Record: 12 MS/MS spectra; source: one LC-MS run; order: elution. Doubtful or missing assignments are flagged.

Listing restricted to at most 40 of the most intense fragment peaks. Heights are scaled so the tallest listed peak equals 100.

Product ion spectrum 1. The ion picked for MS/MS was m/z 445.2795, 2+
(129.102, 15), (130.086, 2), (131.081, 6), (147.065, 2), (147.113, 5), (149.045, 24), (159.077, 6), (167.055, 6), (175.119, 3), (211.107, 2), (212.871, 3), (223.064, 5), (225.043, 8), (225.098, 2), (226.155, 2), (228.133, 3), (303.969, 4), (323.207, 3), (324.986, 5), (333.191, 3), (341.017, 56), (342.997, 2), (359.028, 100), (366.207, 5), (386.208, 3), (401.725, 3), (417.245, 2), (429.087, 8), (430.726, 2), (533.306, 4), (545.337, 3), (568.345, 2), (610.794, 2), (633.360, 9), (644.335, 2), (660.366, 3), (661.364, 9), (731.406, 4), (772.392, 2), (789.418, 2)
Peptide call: KKPFIEK
Match probability: 65%
Alternatives: KPFIEKK 25%
Peak labels (best match): 129.102 y1-H2O, 130.086 y1-NH3, 147.113 y1, 633.360 y5

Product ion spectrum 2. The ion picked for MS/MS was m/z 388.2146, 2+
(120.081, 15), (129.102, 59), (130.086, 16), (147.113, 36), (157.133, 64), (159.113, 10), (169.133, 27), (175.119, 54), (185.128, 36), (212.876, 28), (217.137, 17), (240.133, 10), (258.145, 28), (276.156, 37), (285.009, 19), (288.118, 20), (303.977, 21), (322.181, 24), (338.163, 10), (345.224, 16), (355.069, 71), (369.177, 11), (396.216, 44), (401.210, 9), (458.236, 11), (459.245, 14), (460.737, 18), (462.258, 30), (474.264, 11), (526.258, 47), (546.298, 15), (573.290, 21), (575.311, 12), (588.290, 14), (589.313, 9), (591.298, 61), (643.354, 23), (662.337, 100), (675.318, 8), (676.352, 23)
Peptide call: LAESVEK
Match probability: 99%
PTMs: none
Formula: C33H58N8O13
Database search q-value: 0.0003
Order taken from the database: S4-V5
Peak labels: 129.102 y1-H2O, 130.086 y1-NH3, 147.113 y1, 157.133 a2, 185.128 b2, 258.145 y2-H2O, 276.156 y2, 288.118 int(AES), 462.258 y4, 573.290 y5-H2O, 591.298 y5, 662.337 y6

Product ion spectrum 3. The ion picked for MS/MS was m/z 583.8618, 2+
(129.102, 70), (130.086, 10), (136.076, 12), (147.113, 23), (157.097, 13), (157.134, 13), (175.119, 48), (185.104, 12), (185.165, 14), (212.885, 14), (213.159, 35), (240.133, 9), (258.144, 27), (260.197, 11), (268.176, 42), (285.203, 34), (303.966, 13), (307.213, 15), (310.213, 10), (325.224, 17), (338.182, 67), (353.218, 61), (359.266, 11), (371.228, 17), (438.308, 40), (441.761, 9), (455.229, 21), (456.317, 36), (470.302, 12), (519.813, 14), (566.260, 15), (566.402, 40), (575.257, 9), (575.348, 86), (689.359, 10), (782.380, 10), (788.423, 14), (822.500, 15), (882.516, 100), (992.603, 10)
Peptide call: KRPNNLVIGR
Match probability: 90%
PTMs: none
Formula: C50H91N19O13
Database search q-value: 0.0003
Order taken from the database: P3-V7, I8-G9
Peak labels: 175.119 y1, 185.165 int(LV-CO), 213.159 int(LV), 268.176 b2-NH3, 285.203 b2, 441.761 y8++, 519.813 y9++, 575.348 p-NH3++, 822.500 b7, 882.516 y8, 992.603 b9

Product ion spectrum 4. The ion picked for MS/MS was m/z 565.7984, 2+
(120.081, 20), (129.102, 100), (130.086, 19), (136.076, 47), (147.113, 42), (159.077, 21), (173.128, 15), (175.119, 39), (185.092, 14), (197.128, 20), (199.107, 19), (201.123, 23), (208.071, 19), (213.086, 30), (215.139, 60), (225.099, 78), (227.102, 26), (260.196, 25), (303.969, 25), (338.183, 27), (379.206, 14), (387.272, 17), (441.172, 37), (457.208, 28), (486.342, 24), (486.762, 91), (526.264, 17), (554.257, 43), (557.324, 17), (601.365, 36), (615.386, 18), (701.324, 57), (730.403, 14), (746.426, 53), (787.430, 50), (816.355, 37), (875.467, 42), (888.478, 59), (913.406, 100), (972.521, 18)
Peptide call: TGPEMQNILK
Match probability: 99%
PTMs: none
Formula: C48H83N13O16S
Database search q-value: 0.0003
Order taken from the database: T1-G2, Q6-I8
Peak labels: 129.102 y1-H2O, 130.086 y1-NH3, 147.113 y1, 159.077 b2, 260.196 y2, 486.762 y8++, 615.386 y5, 746.426 y6, 875.467 y7, 972.521 y8

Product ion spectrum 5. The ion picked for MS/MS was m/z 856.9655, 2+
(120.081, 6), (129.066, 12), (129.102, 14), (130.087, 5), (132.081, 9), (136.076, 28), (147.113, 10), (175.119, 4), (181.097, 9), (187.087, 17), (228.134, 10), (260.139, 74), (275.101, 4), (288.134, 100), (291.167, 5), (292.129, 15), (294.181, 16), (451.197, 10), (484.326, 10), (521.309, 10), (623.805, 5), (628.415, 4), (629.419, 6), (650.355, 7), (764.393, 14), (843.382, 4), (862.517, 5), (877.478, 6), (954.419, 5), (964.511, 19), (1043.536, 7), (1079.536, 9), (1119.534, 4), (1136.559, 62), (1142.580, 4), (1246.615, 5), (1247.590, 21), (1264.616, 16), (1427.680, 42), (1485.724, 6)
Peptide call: RPVFPPLC[+57.0215]GDGLLSGK
Match probability: 60%
Alternatives: none of these 40%
Peak labels: 120.081 imm. F, 129.102 y1-H2O, 130.087 y1-NH3, 147.113 y1, 291.167 y3

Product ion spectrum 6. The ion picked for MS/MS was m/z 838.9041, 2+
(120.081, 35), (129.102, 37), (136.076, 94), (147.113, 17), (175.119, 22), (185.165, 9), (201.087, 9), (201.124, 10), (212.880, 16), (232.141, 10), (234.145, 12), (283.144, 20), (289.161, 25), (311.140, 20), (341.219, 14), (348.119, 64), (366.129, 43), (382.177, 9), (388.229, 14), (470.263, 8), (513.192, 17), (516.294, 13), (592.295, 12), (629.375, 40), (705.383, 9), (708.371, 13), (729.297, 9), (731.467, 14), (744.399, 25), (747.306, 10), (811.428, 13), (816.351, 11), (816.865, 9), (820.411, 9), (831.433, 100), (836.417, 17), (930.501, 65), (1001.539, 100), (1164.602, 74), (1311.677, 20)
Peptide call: DSYFYAVSDLQVGGR
Match probability: 99%
PTMs: none
Formula: C75H109N19O25
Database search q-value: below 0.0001
Order taken from the database: D1-Y3
Peak labels: 120.081 imm. F, 136.076 imm. Y, 175.119 y1, 232.141 y2, 283.144 int(YF-CO), 289.161 y3, 311.140 int(YF), 341.219 int(LQV), 348.119 b3-H2O, 366.129 b3, 382.177 int(FYA), 388.229 y4, 513.192 b4, 516.294 y5, 629.375 y6, 729.297 b6-H2O, 744.399 y7, 747.306 b6, 831.433 y8, 930.501 y9, 1001.539 y10, 1164.602 y11, 1311.677 y12

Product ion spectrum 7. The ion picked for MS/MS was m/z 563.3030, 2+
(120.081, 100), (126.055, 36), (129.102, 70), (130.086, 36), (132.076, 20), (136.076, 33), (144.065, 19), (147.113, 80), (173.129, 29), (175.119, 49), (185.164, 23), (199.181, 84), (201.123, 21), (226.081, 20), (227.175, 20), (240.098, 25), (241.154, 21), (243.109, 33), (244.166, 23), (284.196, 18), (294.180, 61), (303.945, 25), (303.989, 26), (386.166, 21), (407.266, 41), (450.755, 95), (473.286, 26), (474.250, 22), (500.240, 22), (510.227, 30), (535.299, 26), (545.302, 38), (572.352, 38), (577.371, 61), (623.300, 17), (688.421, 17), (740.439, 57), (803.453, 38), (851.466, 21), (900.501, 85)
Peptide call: [+42.0106]-TNQYGILFK
Match probability: 99%
PTMs: acetylation on the N-terminus
Formula: C53H80N12O15
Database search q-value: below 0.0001
Order taken from the database: N2-Q3, G5-I6
Peak labels: 120.081 imm. F, 129.102 y1-H2O, 130.086 y1-NH3, 136.076 imm. Y, 144.065 b1, 147.113 y1, 240.098 b2-H2O, 284.196 int(GIL), 294.180 y2, 386.166 b3, 407.266 y3, 577.371 y5, 740.439 y6, 851.466 y7-NH3

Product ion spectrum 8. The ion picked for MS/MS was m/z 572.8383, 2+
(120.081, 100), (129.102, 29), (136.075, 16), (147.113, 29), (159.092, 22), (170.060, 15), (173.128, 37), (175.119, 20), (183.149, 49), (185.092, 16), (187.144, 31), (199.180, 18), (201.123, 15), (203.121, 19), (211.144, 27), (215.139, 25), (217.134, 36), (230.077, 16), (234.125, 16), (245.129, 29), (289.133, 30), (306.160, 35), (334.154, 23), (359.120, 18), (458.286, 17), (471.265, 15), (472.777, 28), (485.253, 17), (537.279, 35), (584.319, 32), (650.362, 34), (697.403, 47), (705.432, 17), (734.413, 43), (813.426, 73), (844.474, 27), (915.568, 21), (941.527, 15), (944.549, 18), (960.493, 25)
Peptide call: SLPITIEMLK
Match probability: 90%
PTMs: none
Formula: C52H93N11O15S
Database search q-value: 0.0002
Order taken from the database: S1-L2, P3-I4, T5-L9
Peak labels: 129.102 y1-H2O, 147.113 y1, 173.128 a2, 201.123 b2, 472.777 y8++, 734.413 y6, 944.549 y8

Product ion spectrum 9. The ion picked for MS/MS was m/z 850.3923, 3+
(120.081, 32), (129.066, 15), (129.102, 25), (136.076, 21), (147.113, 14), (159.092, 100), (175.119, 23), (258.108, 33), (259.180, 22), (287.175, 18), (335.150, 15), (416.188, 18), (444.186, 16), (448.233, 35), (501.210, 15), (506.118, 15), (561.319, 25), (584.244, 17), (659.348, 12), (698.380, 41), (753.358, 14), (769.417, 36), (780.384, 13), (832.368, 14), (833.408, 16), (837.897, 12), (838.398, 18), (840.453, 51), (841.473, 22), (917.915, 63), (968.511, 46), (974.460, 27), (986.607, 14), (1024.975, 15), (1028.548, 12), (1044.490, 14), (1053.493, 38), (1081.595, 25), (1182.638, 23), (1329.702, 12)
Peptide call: AGEWGTIC[+57.0215]DDDFTLQAAHILC[+57.0215]R
Match probability: 99%
PTMs: carbamidomethylation on C8 and carbamidomethylation on C21
Formula: C109H165N31O36S2
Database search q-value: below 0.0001
Order taken from the database: A1-G2
Peak labels: 120.081 imm. F, 129.066 b2, 159.092 imm. W, 175.119 y1, 258.108 b3, 335.150 y2, 444.186 b4, 448.233 y3, 501.210 b5, 506.118 int(C[+57.0215]DDD), 561.319 y4, 584.244 b6-H2O, 698.380 y5, 769.417 y6, 780.384 y13++, 837.897 y14++, 838.398 y14++ 13C, 840.453 y7, 917.915 y15++, 968.511 y8, 974.460 y16++, 1024.975 y17++, 1044.490 y18-H2O++, 1053.493 y18++, 1081.595 y9, 1182.638 y10, 1329.702 y11

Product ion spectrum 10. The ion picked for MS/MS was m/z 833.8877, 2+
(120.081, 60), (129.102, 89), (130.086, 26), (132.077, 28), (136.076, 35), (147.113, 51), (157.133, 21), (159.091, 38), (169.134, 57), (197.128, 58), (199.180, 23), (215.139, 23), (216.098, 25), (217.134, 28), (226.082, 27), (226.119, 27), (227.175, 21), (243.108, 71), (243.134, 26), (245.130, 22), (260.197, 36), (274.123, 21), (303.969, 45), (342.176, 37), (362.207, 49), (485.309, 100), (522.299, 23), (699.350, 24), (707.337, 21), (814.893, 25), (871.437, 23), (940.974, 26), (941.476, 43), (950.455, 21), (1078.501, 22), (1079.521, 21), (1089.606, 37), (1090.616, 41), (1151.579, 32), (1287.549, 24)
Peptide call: LLQSPC[+57.0215]PFC[+57.0215]DSPVF
Match probability: 60%
Alternatives: none of these 40%
Peak labels: 120.081 imm. F, 199.180 a2, 227.175 b2, 362.207 y3, 522.299 b5-NH3, 699.350 b6, 1287.549 b11-H2O

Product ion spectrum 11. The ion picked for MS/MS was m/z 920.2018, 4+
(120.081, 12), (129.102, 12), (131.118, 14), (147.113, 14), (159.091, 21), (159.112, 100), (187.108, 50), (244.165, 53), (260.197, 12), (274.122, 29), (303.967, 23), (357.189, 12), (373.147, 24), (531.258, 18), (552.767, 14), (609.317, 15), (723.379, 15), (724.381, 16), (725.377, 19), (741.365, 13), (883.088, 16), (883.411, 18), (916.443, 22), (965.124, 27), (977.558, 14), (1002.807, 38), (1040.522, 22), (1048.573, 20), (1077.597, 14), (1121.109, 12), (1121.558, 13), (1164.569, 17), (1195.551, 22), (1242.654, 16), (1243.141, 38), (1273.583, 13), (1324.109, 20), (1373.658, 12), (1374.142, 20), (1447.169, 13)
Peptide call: SVEGWILFVTGVHEEATEEDIHDKFAEYGEIK
Match probability: 90%
PTMs: none
Formula: C167H245N39O55
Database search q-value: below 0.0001
Order taken from the database: S1-V2, G4-W5, G11-V12, H13-D20, I21-E27, Y28-E30
Peak labels: 120.081 imm. F, 129.102 y1-H2O, 147.113 y1, 159.091 imm. W, 159.112 a2, 187.108 b2, 260.197 y2, 609.317 y5, 725.377 y12++, 883.088 y23+++, 965.124 y25+++, 1002.807 y26+++, 1040.522 y27+++, 1121.558 y29+++, 1164.569 y30+++, 1195.551 y20++, 1273.583 y22++, 1324.109 y23++, 1373.658 y24++, 1447.169 y25++

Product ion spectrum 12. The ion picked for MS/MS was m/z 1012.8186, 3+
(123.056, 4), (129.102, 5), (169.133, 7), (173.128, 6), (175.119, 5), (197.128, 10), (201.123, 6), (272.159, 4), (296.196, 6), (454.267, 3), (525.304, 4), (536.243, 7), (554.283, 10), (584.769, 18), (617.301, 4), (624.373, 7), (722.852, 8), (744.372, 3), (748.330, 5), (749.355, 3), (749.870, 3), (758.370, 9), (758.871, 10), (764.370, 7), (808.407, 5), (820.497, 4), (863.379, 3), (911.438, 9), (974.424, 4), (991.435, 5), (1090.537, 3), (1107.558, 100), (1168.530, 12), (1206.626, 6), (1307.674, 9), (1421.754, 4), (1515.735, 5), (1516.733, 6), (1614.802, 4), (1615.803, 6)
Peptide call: NLQGLLQMAITAGSEEPDPPPEPMSEER
Match probability: 60%
Alternatives: none of these 40%
Peak labels: 175.119 y1, 536.243 y9++, 584.769 y10++, 748.330 y6, 974.424 y8, 1168.530 y10
Likely also present: SLAEDFAEQPIKDAVITVPVFFNQAER, 3+, precursor 1012.19. Ions: 201.123 b2, 272.159 b3, 617.301 y5, 764.370 y6, 863.379 b8, 911.438 y7, 991.435 b9, 1107.558 y9, 1206.626 y10, 1307.674 y11, 1515.735 b14, 1614.802 b15

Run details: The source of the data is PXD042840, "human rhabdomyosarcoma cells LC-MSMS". Biological source: Homo sapiens. Recorded for this sample: strain: RD cell line; EV-A71 strain H; material: cells; medium: DMEM with 2% FBS; treatment: EV-A71 infection + vehicle (PBS); dose: MOI 0.01; time: 24 h. The sample was digested using trypsin. Instrument: Q Exactive HF; fragmentation: HCD.